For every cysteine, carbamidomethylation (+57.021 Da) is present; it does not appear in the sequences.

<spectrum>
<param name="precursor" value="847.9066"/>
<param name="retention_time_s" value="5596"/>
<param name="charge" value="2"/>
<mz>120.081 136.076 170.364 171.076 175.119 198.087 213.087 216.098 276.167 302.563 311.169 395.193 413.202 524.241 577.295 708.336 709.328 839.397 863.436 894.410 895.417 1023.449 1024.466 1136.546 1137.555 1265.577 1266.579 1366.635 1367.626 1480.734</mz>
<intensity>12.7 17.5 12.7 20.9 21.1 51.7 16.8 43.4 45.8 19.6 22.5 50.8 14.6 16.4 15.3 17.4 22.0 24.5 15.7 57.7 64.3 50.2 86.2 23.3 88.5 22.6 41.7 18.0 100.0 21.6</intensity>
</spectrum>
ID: QSITELEWMTAETR (0.99)
Modified residues: none | Precursor mass error: +0.3 ppm | Cleavages seen: 10 of 13 | Observed mass: 1693.799 Da
Annotation: 895.417 y7 13C | 894.410 y7 | 198.087 b2-H2O | 1023.449 y8 | 276.167 y2 | 216.098 b2 | 839.397 p-NH3^2 | 1136.546 y9 | 1265.577 y10 | 311.169 b3-H2O | 175.119 y1 | 1366.635 y11 | 708.336 y6 | 577.295 y5 | 413.202 b4-NH3

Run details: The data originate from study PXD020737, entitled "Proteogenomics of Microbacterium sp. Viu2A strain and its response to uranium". Organism: Microbacterium sp. Sample details: strain: Viu2A. Digested with trypsin. Spectra were acquired on Q Exactive HF.